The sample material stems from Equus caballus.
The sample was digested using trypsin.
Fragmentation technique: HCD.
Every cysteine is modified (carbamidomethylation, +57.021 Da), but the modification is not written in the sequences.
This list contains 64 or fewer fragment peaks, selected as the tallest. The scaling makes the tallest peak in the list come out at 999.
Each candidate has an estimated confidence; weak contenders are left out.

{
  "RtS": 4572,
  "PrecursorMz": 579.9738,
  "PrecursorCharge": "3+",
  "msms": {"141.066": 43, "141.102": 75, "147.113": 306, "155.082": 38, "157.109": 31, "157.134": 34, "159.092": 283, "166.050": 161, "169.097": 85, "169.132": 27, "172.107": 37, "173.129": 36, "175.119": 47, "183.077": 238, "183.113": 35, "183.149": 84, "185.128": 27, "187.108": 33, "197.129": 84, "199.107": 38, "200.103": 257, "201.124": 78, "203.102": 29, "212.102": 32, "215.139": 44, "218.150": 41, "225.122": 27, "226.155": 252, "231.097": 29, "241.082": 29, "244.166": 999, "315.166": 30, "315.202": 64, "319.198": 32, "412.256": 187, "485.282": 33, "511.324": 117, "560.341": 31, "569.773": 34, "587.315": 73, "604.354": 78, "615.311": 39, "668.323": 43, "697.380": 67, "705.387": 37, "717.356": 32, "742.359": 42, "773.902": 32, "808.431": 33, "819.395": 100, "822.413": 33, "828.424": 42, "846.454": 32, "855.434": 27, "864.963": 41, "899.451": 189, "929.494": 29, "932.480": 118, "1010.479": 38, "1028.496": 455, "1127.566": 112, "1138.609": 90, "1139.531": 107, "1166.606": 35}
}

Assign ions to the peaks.
147.11 → y1
244.17 → y2
315.20 → y3
412.26 → y4
511.32 → y5
697.38 → y7
705.39 → y12++
200.10 → b2
742.36 → b6
855.43 → b7
226.16 → y2-H2O
183.08 → b2-NH3
172.11 → a2
141.10 → int. PA-CO
169.10 → int. PA
169.13 → int. VP-CO
197.13 → int. VP
159.09 → imm(W)

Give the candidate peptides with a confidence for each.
{"AQEAWRIWADVPAPK": "near certain"}